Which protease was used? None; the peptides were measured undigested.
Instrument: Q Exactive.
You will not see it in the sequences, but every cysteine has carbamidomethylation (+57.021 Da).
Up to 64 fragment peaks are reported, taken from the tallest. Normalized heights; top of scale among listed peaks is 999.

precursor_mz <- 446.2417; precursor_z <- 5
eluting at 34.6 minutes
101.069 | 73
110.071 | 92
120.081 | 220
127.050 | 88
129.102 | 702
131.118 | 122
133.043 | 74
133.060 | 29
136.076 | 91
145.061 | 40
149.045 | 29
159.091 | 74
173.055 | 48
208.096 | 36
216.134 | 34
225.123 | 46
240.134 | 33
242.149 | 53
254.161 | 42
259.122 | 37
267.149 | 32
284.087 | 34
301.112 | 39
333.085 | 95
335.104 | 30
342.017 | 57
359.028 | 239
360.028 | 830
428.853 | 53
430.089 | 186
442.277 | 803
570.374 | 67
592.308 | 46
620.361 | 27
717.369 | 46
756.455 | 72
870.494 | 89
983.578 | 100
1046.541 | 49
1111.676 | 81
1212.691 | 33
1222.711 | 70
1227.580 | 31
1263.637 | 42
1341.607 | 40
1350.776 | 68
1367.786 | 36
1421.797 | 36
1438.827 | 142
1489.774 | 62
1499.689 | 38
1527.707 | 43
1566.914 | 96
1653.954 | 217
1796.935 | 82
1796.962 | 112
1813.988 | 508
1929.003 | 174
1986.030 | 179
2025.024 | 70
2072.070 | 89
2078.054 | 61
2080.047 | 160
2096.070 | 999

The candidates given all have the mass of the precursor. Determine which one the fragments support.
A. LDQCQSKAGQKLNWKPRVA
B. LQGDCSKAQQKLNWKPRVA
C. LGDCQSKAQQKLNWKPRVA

B, LQGDCSKAQQKLNWKPRVA. Tally of matched b and y ions: 8 for A, 15 for B and 11 for C.

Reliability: very high
Fragment ions: 133.04 imm C(cam) | 145.06 internal GD-CO | 159.09 imm W | 173.06 internal GD | 216.13 internal SK | 225.12 b2-NH3 | 242.15 b2 | 254.16 internal PR | 301.11 internal QGD | 333.09 internal GDC | 442.28 y4 | 570.37 y5 | 620.36 y10^2+ | 756.46 y6 | 870.49 y7 | 983.58 y8 | 1111.68 y9 | 1222.71 y10-NH3 | 1227.58 b11-NH3 | 1350.78 y11-NH3 | 1367.79 y11 | 1421.80 y12-NH3 | 1438.83 y12 | 1566.91 y13 | 1653.95 y14 | 1796.96 y15-NH3 | 1813.99 y15 | 1929.00 y16 | 1986.03 y17 | 2096.07 y18-H2O